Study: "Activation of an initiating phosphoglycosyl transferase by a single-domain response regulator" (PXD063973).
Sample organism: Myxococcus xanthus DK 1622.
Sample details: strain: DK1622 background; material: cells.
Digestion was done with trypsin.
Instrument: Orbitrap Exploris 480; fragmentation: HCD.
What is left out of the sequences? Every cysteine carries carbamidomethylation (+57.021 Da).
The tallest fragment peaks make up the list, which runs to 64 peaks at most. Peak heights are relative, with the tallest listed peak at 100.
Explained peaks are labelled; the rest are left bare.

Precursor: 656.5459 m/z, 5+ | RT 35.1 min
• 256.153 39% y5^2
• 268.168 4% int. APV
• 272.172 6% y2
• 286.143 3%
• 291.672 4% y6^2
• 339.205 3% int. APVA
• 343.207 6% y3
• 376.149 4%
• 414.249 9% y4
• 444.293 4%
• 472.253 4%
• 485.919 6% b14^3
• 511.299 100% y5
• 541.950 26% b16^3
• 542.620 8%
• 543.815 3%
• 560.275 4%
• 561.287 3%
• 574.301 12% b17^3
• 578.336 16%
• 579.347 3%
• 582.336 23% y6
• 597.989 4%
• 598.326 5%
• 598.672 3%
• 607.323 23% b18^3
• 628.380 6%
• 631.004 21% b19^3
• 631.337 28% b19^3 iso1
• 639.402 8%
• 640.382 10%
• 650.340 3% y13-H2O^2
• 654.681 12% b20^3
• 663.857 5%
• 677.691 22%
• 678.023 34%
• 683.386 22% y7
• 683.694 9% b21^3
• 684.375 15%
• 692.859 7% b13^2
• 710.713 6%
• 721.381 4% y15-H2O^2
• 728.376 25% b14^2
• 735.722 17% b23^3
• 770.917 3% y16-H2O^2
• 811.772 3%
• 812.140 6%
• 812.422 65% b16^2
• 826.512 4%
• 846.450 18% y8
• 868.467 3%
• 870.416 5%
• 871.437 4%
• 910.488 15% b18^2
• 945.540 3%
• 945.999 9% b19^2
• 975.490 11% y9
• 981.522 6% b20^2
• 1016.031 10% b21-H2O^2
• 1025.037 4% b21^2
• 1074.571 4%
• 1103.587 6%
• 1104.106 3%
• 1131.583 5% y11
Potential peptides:
  RGQGPETTIVHHAAPAPVAASVGVEYTAPAAPR (99%)
Precursor error: -0.8 ppm
Share of listed intensity explained: 72%
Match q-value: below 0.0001
Species: Myxococcus xanthus